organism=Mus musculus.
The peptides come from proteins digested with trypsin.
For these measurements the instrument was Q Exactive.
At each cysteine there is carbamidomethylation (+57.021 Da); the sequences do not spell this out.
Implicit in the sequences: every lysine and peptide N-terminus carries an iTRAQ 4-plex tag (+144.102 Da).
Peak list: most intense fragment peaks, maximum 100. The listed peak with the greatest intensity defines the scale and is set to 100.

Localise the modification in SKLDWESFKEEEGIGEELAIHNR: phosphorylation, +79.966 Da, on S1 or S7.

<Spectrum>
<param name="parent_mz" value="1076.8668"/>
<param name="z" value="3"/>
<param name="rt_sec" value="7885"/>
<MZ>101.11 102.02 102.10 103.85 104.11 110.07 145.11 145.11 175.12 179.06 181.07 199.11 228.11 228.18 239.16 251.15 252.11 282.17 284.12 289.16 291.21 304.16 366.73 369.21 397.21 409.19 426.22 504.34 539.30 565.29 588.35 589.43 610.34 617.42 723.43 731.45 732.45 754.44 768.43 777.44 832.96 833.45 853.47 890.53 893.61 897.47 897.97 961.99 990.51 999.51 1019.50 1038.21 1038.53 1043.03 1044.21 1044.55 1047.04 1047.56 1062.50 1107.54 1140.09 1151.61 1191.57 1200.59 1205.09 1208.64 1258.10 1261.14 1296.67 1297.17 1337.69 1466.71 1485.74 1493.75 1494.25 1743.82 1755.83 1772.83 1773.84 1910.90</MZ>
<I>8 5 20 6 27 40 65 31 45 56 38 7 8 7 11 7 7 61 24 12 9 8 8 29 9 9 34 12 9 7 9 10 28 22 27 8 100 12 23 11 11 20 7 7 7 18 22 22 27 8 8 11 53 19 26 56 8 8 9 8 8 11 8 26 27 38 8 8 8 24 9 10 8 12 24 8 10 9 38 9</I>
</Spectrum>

Ion(s) b2 at 504.34, b3 at 617.42 and b4 at 732.45: match for S7, no match for S1. The modification lies on S7, hence SKLDWES[Phospho]FKEEEGIGEELAIHNR.

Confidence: secure
Identified fragments: 110.07 is imm(H), 145.11 is intact tag, 175.12 is y1, 251.15 is int. IH, 252.11 is int. HN, 289.16 is y2, 366.73 is b4^2, 409.19 is y3-NH3, 426.22 is y3, 504.34 is b2, 539.30 is y4, 589.43 is a3, 610.34 is y5, 617.42 is b3, 723.43 is y6, 732.45 is b4, 768.43 is b9-H3PO4^2, 832.96 is b10-H3PO4^2, 833.45 is b10-H3PO4^2+i, 897.47 is b11-H3PO4^2, 897.97 is b11-H3PO4^2+i, 961.99 is b12-H3PO4^2, 990.51 is b13-H3PO4^2, 999.51 is y16-NH3^2, 1038.53 is y9, 1044.21 is p-H3PO4^3, 1044.55 is p-H3PO4^3+i, 1047.04 is b14-H3PO4^2, 1047.56 is b6, 1151.61 is y10, 1208.64 is y11, 1261.14 is b18-H3PO4^2, 1296.67 is b19-H3PO4^2, 1337.69 is y12, 1466.71 is y13